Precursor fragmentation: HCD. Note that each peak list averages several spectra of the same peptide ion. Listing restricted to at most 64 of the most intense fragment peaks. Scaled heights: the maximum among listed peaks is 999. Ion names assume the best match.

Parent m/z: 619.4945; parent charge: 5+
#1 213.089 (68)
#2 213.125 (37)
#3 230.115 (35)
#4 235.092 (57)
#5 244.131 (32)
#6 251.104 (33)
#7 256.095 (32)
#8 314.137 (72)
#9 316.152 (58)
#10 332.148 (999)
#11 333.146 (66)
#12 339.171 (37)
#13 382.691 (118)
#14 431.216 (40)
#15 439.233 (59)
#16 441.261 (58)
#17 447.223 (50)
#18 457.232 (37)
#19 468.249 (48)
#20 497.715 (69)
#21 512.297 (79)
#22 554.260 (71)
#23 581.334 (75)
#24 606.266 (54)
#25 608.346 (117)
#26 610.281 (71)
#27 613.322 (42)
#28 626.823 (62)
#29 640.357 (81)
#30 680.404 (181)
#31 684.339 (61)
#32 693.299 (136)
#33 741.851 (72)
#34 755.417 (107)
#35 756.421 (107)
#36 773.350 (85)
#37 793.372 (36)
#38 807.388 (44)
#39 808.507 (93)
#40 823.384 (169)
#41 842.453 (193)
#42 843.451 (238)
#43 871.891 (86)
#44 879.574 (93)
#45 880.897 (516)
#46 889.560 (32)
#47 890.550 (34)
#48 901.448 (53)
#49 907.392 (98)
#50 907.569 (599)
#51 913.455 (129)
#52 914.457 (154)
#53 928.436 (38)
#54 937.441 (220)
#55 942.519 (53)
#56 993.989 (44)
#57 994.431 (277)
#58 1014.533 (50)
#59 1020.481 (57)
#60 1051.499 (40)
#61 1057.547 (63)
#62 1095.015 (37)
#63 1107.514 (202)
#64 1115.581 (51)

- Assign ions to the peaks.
  880.90 is y_14²⁺, 937.44 is y_15²⁺, 1107.51 is b_10, 823.38 is y_13²⁺, 871.89 is y_14-H2O²⁺, 773.35 is y_6, 741.85 is y_12²⁺, 554.26 is b_10²⁺, 610.28 is y_5, 626.82 is y_10²⁺, 684.34 is y_11²⁺, 316.15 is y_3-NH3, 901.45 is y_7, 1115.58 is y_9, 447.22 is y_4, 1014.53 is y_8, 993.99 is y_16²⁺, 1051.50 is y_17²⁺, 928.44 is y_15-H2O²⁺, 1095.02 is y_18²⁺, 457.23 is internal-DLID

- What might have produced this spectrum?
  ISGYRNDVSDLIDYDDHTLKYYNEGK
Reliability: near certain, 99%
Other possibilities: n/a

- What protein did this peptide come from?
  Vitamin B12 transporter BtuB (btuB, P06129), residues 453 to 478.